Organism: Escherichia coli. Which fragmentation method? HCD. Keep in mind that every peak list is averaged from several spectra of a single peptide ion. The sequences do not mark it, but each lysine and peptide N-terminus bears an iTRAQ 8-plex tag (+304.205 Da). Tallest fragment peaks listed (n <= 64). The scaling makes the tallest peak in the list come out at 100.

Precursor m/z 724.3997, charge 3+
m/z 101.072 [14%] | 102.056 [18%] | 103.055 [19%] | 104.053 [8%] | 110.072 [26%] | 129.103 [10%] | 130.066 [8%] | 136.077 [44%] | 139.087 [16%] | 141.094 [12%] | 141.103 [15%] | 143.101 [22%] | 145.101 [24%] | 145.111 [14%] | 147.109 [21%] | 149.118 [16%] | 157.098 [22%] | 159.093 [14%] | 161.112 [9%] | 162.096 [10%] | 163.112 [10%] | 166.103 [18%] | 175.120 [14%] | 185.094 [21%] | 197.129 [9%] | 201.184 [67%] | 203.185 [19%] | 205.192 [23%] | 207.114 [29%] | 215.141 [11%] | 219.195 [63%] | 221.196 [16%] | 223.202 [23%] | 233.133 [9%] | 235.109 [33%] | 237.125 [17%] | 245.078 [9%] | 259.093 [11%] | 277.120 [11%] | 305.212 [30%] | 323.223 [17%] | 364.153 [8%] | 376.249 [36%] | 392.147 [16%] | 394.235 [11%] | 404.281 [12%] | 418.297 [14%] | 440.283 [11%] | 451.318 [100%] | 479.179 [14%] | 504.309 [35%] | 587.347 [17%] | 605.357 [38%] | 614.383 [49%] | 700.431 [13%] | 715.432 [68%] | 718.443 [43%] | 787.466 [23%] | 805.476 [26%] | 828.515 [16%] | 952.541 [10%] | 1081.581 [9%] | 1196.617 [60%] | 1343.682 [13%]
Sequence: AQTISFEDFITYK
Confidence: 0.99
Intensity explained: 56%; Order not shown by the fragments: none
What each peak is:
m/z 101.072 [14%] <imm(Q)> | 102.056 [18%] <imm(E)> | 103.055 [19%] <unknown> | 104.053 [8%] <unknown> | 110.072 [26%] <unknown> | 129.103 [10%] <unknown> | 130.066 [8%] <unknown> | 136.077 [44%] <imm(Y)> | 139.087 [16%] <unknown> | 141.094 [12%] <unknown> | 141.103 [15%] <unknown> | 143.101 [22%] <unknown> | 145.101 [24%] <unknown> | 145.111 [14%] <unknown> | 147.109 [21%] <unknown> | 149.118 [16%] <unknown> | 157.098 [22%] <unknown> | 159.093 [14%] <unknown> | 161.112 [9%] <unknown> | 162.096 [10%] <unknown> | 163.112 [10%] <unknown> | 166.103 [18%] <unknown> | 175.120 [14%] <unknown> | 185.094 [21%] <unknown> | 197.129 [9%] <int. TI-H2O> | 201.184 [67%] <unknown> | 203.185 [19%] <unknown> | 205.192 [23%] <unknown> | 207.114 [29%] <int. SF-CO> | 215.141 [11%] <int. TI> | 219.195 [63%] <unknown> | 221.196 [16%] <unknown> | 223.202 [23%] <unknown> | 233.133 [9%] <unknown> | 235.109 [33%] <int. SF> | 237.125 [17%] <unknown> | 245.078 [9%] <int. ED> | 259.093 [11%] <unknown> | 277.120 [11%] <int. FE> | 305.212 [30%] <tag ion> | 323.223 [17%] <unknown> | 364.153 [8%] <int. SFE> | 376.249 [36%] <b1> | 392.147 [16%] <int. FED> | 394.235 [11%] <unknown> | 404.281 [12%] <unknown> | 418.297 [14%] <unknown> | 440.283 [11%] <unknown> | 451.318 [100%] <y1> | 479.179 [14%] <int. SFED> | 504.309 [35%] <b2> | 587.347 [17%] <b3-H2O> | 605.357 [38%] <b3> | 614.383 [49%] <y2> | 700.431 [13%] <b4-H2O> | 715.432 [68%] <y3> | 718.443 [43%] <b4> | 787.466 [23%] <b5-H2O> | 805.476 [26%] <b5> | 828.515 [16%] <y4> | 952.541 [10%] <b6> | 1081.581 [9%] <b7> | 1196.617 [60%] <b8> | 1343.682 [13%] <b9>